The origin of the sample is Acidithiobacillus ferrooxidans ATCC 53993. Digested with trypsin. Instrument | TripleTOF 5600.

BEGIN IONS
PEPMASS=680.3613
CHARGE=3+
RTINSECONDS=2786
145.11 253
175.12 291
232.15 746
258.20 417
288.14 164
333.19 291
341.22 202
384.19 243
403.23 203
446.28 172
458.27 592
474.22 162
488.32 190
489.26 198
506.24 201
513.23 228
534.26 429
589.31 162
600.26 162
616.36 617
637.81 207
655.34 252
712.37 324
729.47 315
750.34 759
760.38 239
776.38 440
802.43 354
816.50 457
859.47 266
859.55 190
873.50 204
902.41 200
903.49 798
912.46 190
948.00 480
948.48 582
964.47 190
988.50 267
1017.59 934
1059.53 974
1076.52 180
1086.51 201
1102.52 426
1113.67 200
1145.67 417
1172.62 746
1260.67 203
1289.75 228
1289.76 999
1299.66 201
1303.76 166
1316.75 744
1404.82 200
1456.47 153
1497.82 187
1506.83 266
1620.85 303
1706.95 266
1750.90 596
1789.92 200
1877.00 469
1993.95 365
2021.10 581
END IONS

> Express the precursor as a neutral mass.
2038.062 Da [(m/z − 1.00728) × 3].

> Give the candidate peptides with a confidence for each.
[iTRAQ4plex]-STSNTDK[iTRAQ4plex]NSSIQVITR (near certain, 99%)

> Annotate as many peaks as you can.
175.12 → y1
488.32 → y4
729.47 → y6
816.50 → y7
1289.76 → y10
1706.95 → y14
333.19 → b2
534.26 → b4
750.34 → b6
712.37 → b11^2
776.38 → b12^2
1789.92 → y15-18
341.22 → int(IQV)
589.31 → int(DK[iTRAQ4plex]NS)
145.11 → cleaved tag

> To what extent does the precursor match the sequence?
Taking 680.3706 as the calculated m/z, the error equals -13.6 ppm.

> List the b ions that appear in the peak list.
b2, b4, b6, b11 and b12.